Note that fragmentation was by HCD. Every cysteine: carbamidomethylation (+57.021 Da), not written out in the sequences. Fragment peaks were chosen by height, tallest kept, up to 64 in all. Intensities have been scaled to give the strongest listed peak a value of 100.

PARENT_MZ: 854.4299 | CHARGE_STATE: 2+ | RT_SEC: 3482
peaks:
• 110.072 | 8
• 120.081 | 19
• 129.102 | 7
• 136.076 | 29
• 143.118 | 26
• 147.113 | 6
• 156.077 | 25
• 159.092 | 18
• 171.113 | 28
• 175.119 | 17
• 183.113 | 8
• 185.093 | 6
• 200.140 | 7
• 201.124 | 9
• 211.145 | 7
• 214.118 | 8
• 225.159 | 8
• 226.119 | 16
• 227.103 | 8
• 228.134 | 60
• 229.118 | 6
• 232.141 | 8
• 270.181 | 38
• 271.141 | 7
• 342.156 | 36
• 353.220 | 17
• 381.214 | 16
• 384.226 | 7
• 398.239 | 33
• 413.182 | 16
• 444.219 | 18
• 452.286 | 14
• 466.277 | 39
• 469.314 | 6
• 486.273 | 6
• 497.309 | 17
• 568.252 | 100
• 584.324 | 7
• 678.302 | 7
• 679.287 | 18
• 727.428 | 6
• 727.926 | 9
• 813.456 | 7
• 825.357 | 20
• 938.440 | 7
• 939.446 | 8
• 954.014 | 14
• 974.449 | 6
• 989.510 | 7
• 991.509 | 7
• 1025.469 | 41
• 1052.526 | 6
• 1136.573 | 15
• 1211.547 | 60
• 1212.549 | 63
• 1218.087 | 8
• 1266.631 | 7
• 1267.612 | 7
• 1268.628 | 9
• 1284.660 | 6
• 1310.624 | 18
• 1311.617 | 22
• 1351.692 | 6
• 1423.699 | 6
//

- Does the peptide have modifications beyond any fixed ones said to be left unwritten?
  No, there is none to report.

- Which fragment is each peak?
  y1 156.077
y2 342.156
y4 568.252
y6 825.357
y7 938.440
y8 1025.469
y9 1211.547
y10 1310.624
b2 171.113
b3 270.181
b4 398.239
b5 497.309
y5-H2O 678.302
y5-NH3 679.287
b4-NH3 381.214
a2 143.118
a5 469.314
SL-H2O internal 183.113
VQ-CO internal 200.140
SL internal 201.124
QP internal 226.119
PE internal 227.103
VQ internal 228.134
PEW internal 413.182
VWSL internal 486.273
imm. H 110.072
imm. W 159.092
y7 13C 939.446
y9 13C 1212.549
y10 13C 1311.617

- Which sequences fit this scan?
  {"GLVQVWSLEQPEWH": "high, 99%"}

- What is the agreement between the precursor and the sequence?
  +2.1 ppm, based on a calculated m/z of 854.4281.

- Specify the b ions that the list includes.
  b2, b3, b4 and b5.

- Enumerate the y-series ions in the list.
  y1, y2, y4, y6, y7, y8, y9 and y10.

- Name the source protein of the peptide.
  WD repeat-containing protein WRAP73 (WRAP73, Q9P2S5), residues 71 to 84.